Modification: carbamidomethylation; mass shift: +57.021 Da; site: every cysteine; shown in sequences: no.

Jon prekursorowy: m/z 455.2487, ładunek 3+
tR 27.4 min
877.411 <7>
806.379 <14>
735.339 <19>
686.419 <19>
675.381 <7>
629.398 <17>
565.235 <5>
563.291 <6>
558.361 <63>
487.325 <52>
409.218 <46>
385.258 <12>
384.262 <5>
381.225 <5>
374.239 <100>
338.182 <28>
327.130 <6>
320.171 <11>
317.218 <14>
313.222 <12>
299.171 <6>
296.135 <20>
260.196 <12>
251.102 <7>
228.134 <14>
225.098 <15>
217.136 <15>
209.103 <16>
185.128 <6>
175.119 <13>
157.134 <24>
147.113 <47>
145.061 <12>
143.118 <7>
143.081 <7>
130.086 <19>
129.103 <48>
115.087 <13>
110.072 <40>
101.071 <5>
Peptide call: LSHAPGN[Deamidated]GAAIGGLK
Assignment confidence: firm
Alternative assignments: none found
Modified residues: deamidation on N7
Formula: C59H98N18O19
Precursor mass error: -0.9 ppm
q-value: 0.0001
Order taken from the database: L1-H3, P5-G6
Identified fragments:
- 110.072: imm. H
- 115.087: internal AA-CO
- 129.103: y(1)-H2O
- 130.086: y(1)-NH3
- 143.081: internal AA
- 147.113: y(1)
- 157.134: internal AI-CO
- 185.128: internal AI
- 209.103: internal HA
- 225.098: internal SH
- 228.134: internal IGG
- 260.196: y(2)
- 296.135: internal SHA
- 299.171: internal AIGG
- 317.218: y(3)
- 320.171: b(3)-H2O
- 327.130: internal PGN[Deamidated]G
- 338.182: b(3)
- 374.239: y(4)
- 381.225: a(4)
- 409.218: b(4)
- 487.325: y(5)
- 558.361: y(6)
- 563.291: b(6)
- 629.398: y(7)
- 686.419: y(8)
- 735.339: b(8)
- 806.379: b(9)
- 877.411: b(10)

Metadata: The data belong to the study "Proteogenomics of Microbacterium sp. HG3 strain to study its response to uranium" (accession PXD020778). organism=Microbacterium sp. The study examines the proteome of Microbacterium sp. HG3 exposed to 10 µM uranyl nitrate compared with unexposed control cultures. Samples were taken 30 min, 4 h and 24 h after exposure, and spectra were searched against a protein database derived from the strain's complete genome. The sample: strain: HG3. Digestion of the proteins employed trypsin. Run on Q Exactive HF.